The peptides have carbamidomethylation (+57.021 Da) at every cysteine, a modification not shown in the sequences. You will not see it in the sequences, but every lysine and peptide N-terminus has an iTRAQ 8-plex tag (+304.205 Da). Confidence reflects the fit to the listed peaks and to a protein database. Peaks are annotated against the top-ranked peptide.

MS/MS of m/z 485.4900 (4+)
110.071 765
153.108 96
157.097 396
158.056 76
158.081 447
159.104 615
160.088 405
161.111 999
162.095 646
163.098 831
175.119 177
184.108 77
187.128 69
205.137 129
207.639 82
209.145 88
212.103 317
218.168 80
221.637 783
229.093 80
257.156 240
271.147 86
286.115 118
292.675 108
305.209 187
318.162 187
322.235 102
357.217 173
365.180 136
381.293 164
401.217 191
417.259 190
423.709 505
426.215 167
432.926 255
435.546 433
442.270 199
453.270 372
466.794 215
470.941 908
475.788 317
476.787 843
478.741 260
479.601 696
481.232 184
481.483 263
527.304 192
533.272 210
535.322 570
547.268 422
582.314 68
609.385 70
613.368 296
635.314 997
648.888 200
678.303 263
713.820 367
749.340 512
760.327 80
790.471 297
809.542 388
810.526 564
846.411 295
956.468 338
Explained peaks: Imm-H (110.071), y1 (175.119), b1(2+) (221.637), b2(2+) (257.156), b3(2+) (292.675), y5(2+) (318.162), b7(3+) (365.180), y7(2+) (423.709), b9(3+) (435.546), b1 (442.270), b6(2+) (478.741), precursor-NH3(4+) (481.232), precursor-NH3(4+)+i (481.483), b7(2+) (547.268), y5 (635.314), y11(2+) (678.303), y12(2+) (713.820), y13(2+) (749.340), y7 (846.411), b6 (956.468)
Putative peptide: HAANEEHPNPEAYR [almost certain, 99%]
Mods: only the fixed ones
Precursor error: +1.1 ppm
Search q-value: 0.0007
From protein: 60S ribosomal protein L18a (PTTT1_LOCUS14136, A0A8J9T2G5)
Residues: 16-29
Order not shown by the fragments: N4-E6, P8-N9, P10-Y13

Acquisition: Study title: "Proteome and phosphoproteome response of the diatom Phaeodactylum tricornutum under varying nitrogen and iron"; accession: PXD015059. The origin of the sample is Phaeodactylum tricornutum. Conditions of this sample: material: cells. Enzyme: trypsin. The instrument used was LTQ Orbitrap Velos.